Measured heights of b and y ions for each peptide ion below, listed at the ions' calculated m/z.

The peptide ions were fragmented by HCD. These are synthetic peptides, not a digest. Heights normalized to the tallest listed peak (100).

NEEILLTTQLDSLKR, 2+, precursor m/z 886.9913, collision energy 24
175.119 24 y1
244.093 40 b2
303.214 6 y2
373.135 78 b3
416.298 4 y3
486.219 80 b4
503.330 28 y4
587.843 6 y10^2
599.304 58 b5
618.357 16 y5
644.385 16 y11^2
700.927 22 y12^2
712.388 28 b6
731.441 20 y6
765.448 30 y13^2
813.435 14 b7
829.970 6 y14^2
859.500 26 y7
960.547 50 y8
1042.542 4 b9
1061.595 100 y9
1155.626 4 b10
1174.679 74 y10
1270.652 4 b11
1287.763 64 y11
1400.847 14 y12
1529.890 4 y13

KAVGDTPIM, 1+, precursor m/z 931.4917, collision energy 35
150.058 2 y1
200.139 12 b2
263.142 14 y2
299.208 37 b3
356.229 27 b4
360.195 100 y3
461.243 26 y4
471.256 62 b5
572.304 98 b6
669.357 13 b7
732.360 8 y7
782.441 27 b8
803.397 4 y8

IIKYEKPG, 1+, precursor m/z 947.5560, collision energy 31
173.092 17 y2
227.175 28 b2
301.187 38 y3
355.270 33 b3
430.230 12 y4
518.334 86 b4
593.293 23 y5
647.376 100 b5
721.388 25 y6
775.471 79 b6
872.524 9 b7

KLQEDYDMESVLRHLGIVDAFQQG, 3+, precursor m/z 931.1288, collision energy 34
204.098 100 y2
242.186 28 b2
332.156 42 y3
370.245 38 b3
499.287 15 b4
614.314 55 b5
777.378 23 b6
804.390 35 b13^2
872.920 55 b14^2
892.405 42 b7
929.462 50 b15^2
957.973 72 b16^2
1014.515 65 b17^2
1064.049 38 b18^2
1121.562 88 b19^2
1157.081 75 b20^2
1230.615 38 b21^2
1294.644 18 b22^2

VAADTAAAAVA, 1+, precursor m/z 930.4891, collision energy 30
171.113 8 b2
242.150 10 b3
357.177 14 b4
458.225 16 b5
529.262 47 b6
600.299 74 b7
671.336 100 b8
742.373 50 b9
841.441 8 b10

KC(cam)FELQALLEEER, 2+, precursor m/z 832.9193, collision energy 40
175.119 100 y1
289.133 40 b2
304.162 83 y2
433.204 45 y3
436.201 8 b3
562.247 23 y4
565.244 6 b4
675.331 31 y5
678.328 6 b5
788.415 34 y6
859.452 65 y7
877.424 3 b7
987.511 49 y8
990.508 2 b8
1100.595 54 y9
1229.637 28 y10
1376.706 14 y11